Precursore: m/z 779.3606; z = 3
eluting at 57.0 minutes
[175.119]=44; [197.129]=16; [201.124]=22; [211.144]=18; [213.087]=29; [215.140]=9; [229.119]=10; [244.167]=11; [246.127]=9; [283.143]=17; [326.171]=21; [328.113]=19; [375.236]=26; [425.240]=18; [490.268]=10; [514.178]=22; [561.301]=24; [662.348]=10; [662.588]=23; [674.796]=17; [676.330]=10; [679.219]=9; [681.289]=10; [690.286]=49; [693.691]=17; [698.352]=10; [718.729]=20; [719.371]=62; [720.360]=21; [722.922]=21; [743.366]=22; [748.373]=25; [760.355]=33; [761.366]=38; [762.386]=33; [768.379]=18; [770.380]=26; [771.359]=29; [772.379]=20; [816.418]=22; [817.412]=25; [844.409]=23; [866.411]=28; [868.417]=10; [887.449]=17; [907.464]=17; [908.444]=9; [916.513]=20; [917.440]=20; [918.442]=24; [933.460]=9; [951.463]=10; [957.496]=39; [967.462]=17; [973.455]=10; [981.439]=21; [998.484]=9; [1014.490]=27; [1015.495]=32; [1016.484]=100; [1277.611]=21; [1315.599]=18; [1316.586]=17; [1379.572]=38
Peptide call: MKPDIVC[+57.0215]IPDDADM[+15.9949]GTADSLR
ID confidence: 99%
Mods: carbamidomethylation on C7 and oxidation on M14 | Precursor error: +4.5 ppm | Explained intensity: 38% | Backbone bonds with an ion: 10 of 20 | Protein: Translation initiation factor eIF2B subunit gamma (EIF2B3, Q9NR50) | Position in protein: 71-91 | Taxon: Homo sapiens | Residues the ladder does not order: M1-C7, P9-A12, S19-L20
Annotation:
y1 175.119
int(PDI) 326.171
int(PDD) 328.113
y3 375.236
int(PDIV) 425.240
y4 490.268
int(PDDAD) 514.178
y5 561.301
y6 662.348
y13-18^2 681.289
y13^2 690.286
int(PDIVC[+57.0215]I) 698.352
y7 719.371
a7 816.418
b7 844.409
y8 866.411
y9-64 917.440
y9-64+i 918.442
b8 957.496
y9 981.439
y13 1379.572

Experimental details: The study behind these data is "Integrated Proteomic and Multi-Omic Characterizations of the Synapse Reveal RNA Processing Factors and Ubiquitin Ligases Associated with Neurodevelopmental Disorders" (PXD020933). Organisms in this study: Homo sapiens and Mus musculus. Recorded for this sample: strain: hiPSC-derived induced neurons; material: induced neurons; time: 3 weeks; extract: postsynaptic density fraction. Protein cleavage by trypsin. Instrument = Q Exactive; fragmentation = HCD.